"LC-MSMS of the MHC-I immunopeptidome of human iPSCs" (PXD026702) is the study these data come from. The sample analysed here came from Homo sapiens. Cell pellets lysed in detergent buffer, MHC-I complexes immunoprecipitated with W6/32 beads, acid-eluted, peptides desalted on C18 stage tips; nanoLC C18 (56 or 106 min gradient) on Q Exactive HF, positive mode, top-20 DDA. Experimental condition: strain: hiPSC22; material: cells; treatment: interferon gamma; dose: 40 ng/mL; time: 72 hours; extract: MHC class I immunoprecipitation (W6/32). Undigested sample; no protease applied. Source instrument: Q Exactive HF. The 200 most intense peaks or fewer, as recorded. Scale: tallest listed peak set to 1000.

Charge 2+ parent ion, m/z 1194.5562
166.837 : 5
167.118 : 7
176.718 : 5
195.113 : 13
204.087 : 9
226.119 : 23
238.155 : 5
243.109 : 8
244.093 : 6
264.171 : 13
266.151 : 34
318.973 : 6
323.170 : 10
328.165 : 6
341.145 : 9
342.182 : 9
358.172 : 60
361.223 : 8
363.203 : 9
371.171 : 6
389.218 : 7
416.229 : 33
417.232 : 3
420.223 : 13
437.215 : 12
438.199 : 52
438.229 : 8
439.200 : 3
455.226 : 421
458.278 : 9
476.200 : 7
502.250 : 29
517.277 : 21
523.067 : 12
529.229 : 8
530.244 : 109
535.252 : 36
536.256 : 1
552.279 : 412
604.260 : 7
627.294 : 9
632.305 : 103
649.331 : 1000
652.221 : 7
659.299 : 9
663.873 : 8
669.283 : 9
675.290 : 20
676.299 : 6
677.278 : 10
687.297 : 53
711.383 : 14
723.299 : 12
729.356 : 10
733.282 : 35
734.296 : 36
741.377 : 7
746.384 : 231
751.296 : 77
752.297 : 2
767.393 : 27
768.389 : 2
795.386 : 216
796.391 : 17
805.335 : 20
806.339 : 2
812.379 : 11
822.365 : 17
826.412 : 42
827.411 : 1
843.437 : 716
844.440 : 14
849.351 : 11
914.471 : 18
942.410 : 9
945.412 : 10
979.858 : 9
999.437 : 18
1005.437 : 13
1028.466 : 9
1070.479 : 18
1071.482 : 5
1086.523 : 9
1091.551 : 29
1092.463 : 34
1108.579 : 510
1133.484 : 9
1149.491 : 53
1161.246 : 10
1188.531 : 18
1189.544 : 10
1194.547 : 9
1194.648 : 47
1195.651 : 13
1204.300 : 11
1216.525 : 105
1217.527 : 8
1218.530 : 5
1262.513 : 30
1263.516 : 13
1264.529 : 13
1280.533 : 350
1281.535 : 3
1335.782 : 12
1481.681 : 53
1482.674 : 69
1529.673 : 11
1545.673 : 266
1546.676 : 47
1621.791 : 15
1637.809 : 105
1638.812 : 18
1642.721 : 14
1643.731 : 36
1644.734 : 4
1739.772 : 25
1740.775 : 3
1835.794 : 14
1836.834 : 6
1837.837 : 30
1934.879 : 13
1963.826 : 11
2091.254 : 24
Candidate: MGMGVAGM[+15.9949]PPFGMPPAPPPPPPQN
Assignment confidence: favoured, 70%
Next best: MGM[+15.9949]GVAGMPPFGMPPAPPPPPPQN (outside chance, 25%); M[+15.9949]GMGVAGMPPFGMPPAPPPPPPQN (outside chance, 5%)
Source protein: Splicing factor 1 (SF1, Q15637)
Residues: 616-639
Observed mass: 2387.098 Da
Annotated peaks for the first candidate:
358.172  y3
455.226  y4
552.279  y5
649.331  y6
746.384  y7
843.437  y8
914.471  y9
1108.579  y11
1637.809  y16
476.200  b5
604.260  b7
751.296  b8
1092.463  b11
1149.491  b12
1280.533  b13
1545.673  b16
1642.721  b17
1739.772  b18
1836.834  b19
243.109  y2-18
244.093  y2-17
341.145  y3-17
437.215  y4-18
438.199  y4-17
535.252  y5-17
632.305  y6-17
729.356  y7-17
826.412  y8-17
1091.551  y11-17
529.229  b6-18
687.297  b8-64
733.282  b8-18
1028.466  b11-64
1216.525  b13-64
1262.513  b13-18
1481.681  b16-64
723.299  a8
1194.547  p(2+)
167.118  internal-PP-28
195.113  internal-PP
226.119  internal-PQ
266.151  internal-PPA
323.170  internal-PPQ
342.182  internal-PPF
363.203  internal-PPAP
389.218  internal-PPPP
420.223  internal-PPPQ
517.277  internal-PPPPQ
530.244  internal-PPFGM
627.294  internal-PPFGMP
439.200  y4-17 M+1
536.256  y5-17 M+1
752.297  b8 M+1
827.411  y8-17 M+1
844.440  y8 M+1
1217.527  b13-64 M+1
1218.530  b13-64 M+2
1263.516  b13-18 M+1
1264.529  b13-18 M+2
1281.535  b13 M+1
1482.674  b16-64 M+1
1546.676  b16 M+1
1638.812  y16 M+1
1740.775  b18 M+1